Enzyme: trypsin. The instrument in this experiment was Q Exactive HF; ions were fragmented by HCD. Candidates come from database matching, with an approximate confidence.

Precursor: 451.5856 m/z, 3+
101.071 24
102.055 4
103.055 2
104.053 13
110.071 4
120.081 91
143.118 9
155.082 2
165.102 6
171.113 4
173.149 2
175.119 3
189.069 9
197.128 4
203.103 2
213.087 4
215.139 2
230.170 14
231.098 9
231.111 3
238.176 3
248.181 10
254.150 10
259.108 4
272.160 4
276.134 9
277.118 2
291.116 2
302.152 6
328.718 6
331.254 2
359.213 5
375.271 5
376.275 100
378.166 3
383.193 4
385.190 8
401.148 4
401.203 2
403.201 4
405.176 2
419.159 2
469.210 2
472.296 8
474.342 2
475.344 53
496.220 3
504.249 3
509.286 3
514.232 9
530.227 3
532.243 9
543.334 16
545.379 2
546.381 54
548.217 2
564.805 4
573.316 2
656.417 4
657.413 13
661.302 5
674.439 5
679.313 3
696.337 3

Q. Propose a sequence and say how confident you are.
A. {"MGLTEFQAVK(+229.16)": "99%"}

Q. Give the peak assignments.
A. 376.275 is y1, 120.081 is imm(F), 546.381 is y3, 475.344 is y2, 101.071 is imm(Q), 230.170 is whole tag, 104.053 is imm(M), 657.413 is y4-NH3, 254.150 is GLT-H2O internal, 514.232 is b5-H2O, 532.243 is b5, 231.098 is TE internal, 189.069 is b2, 276.134 is FQ internal, 143.118 is GL-CO internal, 385.190 is b4-H2O, 302.152 is b3, 661.302 is b6-H2O, 674.439 is y4, 197.128 is LT-H2O internal, 102.055 is imm(E), 403.201 is b4, 213.087 is TE-H2O internal, 272.160 is GLT internal, 171.113 is GL internal, 259.108 is EF-H2O internal, 238.176 is y2^2, 679.313 is b6, 378.166 is TEF internal, 504.249 is a5, 215.139 is LT internal, 203.103 is TE-CO internal, 401.203 is GLTE internal, 277.118 is EF internal, 405.176 is EFQ internal

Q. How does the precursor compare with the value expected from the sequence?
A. Calc. m/z 451.5864, error -1.7 ppm.

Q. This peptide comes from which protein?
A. Arginine kinase (Q9NH48), residues 331 to 340.